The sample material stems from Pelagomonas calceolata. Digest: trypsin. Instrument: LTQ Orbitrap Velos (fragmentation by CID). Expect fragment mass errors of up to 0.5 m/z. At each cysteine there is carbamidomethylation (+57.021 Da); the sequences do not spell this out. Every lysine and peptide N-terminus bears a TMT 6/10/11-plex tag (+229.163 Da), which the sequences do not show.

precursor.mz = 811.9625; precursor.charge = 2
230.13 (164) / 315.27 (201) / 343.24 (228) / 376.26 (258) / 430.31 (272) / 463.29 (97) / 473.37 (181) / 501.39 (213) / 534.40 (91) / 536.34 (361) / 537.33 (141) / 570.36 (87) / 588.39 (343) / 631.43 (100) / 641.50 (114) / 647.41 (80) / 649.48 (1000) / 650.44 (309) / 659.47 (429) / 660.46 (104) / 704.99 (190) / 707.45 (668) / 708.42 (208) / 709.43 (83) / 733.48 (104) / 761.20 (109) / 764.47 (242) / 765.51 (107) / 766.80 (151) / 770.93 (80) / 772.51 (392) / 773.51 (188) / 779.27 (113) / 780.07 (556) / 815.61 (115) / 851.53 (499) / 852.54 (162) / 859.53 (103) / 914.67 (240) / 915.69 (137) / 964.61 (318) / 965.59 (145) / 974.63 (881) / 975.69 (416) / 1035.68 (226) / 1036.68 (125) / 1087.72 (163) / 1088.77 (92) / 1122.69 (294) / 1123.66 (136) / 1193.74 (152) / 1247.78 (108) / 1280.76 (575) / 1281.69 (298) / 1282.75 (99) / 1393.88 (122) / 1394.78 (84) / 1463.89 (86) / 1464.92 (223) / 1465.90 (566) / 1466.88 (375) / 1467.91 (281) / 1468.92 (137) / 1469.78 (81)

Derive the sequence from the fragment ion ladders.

Precursor m/z = 811.9625, charge = 2+, neutral mass = 1621.910 Da.

y series from the C-terminal end, starting value H2O + H+ (19.018):
y1 376.26: +357.24 = K(+229.16)
y2 536.34: +160.08 = C(+57.02)
y3 649.48: +113.14 = L/I
y4 764.47: +114.99 = D
y5 851.53: +87.06 = S
y6 964.61: +113.08 = L/I
y7 1035.68: +71.07 = A
y8 1122.69: +87.01 = S
y9 1193.74: +71.05 = A
y10 1280.76: +87.02 = S
Beyond the last y ion, up to the whole peptide (MH+): 342.16 = L/I with the terminal +229.16

The b-ion series, read from the N-terminus, with a start of 1.007 (one proton):
b1 343.24: +342.23 = L/I with the terminal +229.16
b2 430.31: +87.07 = S
b3 501.39: +71.08 = A
b4 588.39: +87.00 = S
b5 659.47: +71.08 = A
b6 772.51: +113.04 = L/I
b7 859.53: +87.02 = S
b8 974.63: +115.10 = D
b9 1087.72: +113.09 = L/I
b10 1247.78: +160.06 = C(+57.02)
The gap from the last b ion to the whole peptide (MH+, less water) is 357.13, which corresponds to K(+229.16)

With a calculated mass of 1621.911 Da, ISASALSDICK is the matched peptide. Caveat: nothing in these steps tells L from I.

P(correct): 0.99
Fragment ions:
315.27  a1
343.24  b1
376.26  y1
430.31  b2
473.37  a3
501.39  b3
536.34  y2
537.33  y2 isotope
570.36  b4-H2O
588.39  b4
631.43  y3-H2O or a5
641.50  b5-H2O
649.48  y3
650.44  y3 isotope
659.47  b5
660.46  b5 isotope
764.47  y4
765.51  y4 isotope
772.51  b6
773.51  b6 isotope
851.53  y5
852.54  y5 isotope
859.53  b7
964.61  y6
965.59  y6 isotope
974.63  b8
975.69  b8 isotope
1035.68  y7
1036.68  y7 isotope
1087.72  b9
1088.77  b9 isotope
1122.69  y8
1123.66  y8 isotope
1193.74  y9
1247.78  b10
1280.76  y10
1281.69  y10 isotope